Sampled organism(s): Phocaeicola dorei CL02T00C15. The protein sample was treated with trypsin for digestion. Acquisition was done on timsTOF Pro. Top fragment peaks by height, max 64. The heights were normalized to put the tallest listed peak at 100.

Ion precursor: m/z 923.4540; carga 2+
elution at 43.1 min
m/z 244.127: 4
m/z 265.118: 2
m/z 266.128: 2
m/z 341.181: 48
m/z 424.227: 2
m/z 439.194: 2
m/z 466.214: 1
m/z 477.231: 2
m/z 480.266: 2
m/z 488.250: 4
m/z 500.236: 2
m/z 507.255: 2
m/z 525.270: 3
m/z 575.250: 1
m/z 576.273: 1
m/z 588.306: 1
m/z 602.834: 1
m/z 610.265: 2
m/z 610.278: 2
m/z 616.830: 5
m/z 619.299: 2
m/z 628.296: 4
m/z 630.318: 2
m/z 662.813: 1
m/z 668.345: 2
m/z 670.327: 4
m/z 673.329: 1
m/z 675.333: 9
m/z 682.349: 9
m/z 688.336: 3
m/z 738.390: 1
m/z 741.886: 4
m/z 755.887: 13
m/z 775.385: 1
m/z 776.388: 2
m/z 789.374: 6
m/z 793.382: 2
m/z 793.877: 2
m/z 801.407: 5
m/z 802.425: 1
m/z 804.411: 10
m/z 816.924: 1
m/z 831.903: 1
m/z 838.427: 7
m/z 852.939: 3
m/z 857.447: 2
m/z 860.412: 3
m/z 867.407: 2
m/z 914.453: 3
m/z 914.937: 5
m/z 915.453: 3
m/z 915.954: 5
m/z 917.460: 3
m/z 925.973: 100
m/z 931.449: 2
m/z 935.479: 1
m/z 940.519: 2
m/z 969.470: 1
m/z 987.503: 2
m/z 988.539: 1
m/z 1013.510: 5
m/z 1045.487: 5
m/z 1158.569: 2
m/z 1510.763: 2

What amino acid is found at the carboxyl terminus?
Lysine, symbol K.

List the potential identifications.
IFYTYINAANPTGDASK
Probability correct: 99%

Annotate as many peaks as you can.
ion	m/z
y5	477.231
y7	675.333
y8	789.374
y9	860.412
y10	931.449
y11	1045.487
y12	1158.569
y15²⁺	793.382
b3	424.227
b4	525.270
b5	688.336
b6	801.407
b7	915.453
b4-H2O	507.255
b5-H2O	670.327
b8-NH3	969.470
p-H2O²⁺	914.453
p-NH3²⁺	914.937
y15²⁺ iso1	793.877

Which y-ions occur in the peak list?
y5, y7, y8, y9, y10, y11, y12 and y15.

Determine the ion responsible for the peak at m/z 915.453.
At m/z 915.453: b7, corresponding to the first 7 residues (IFYTYIN), charge 1+.

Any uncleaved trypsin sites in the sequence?
There are none.